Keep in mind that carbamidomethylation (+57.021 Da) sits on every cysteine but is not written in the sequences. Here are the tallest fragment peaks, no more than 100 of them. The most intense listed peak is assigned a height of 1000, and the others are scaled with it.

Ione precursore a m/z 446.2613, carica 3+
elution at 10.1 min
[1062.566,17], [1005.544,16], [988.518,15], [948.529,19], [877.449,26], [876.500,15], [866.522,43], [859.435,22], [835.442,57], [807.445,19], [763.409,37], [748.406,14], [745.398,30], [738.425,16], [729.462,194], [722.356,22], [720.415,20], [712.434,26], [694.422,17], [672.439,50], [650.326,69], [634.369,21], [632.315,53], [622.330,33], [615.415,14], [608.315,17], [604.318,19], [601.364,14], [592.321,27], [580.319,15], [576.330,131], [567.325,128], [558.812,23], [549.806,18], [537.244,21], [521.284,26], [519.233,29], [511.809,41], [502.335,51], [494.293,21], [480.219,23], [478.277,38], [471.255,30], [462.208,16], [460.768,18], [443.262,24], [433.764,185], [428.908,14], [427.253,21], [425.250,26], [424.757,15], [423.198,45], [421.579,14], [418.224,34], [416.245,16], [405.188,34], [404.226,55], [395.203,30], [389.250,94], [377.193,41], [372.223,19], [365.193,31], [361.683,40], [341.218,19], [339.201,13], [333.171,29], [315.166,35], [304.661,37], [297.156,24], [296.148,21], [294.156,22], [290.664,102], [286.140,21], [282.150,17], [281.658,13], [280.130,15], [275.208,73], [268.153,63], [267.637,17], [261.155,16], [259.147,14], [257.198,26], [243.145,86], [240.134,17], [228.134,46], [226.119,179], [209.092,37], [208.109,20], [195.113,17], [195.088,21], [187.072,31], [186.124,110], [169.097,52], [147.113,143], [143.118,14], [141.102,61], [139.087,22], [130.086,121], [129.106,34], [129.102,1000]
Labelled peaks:
147.113,y1
275.208,y2
389.250,y3
502.335,y4
615.415,y5
672.439,y6
729.462,y7
866.522,y8
433.764,y8 2+
511.809,y10 2+
576.330,y11 2+
427.253,y12 3+
186.124,b2
315.166,b3
471.255,b5
608.315,b6
304.661,b6 2+
333.171,b7 2+
722.356,b8
361.683,b8 2+
835.442,b9
418.224,b9 2+
948.529,b10
1062.566,b11
129.102,y1-H2O
130.086,y1-NH3
257.198,y2-H2O
372.223,y3-NH3
712.434,y7-NH3
425.250,y8-NH3 2+
567.325,y11-H2O 2+
169.097,b2-NH3
297.156,b3-H2O
296.148,b6-NH3 2+
443.262,a5
580.319,a6
807.445,a9
228.134,internal GGL
286.140,internal EGV
294.156,internal GVH
341.218,internal LIN
365.193,internal HGGL
423.198,internal EGVH
Sequence: GKEGVHGGLINKK (prob. 99%)
Molecular formula: C58H101N19O17; Precursor mass error: -0.2 ppm; Explained intensity: 65%; Cleavages seen: 11 of 12

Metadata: organism=Homo sapiens. Sample details: clinical group: histologically normal; time: adult; material: natural killer cells; extract: basic reversed-phase peptide fractionation; method: basic reversed-phase fractionation, LTQ Orbitrap Elite; fraction: 21. The data were collected using HCD fragmentation.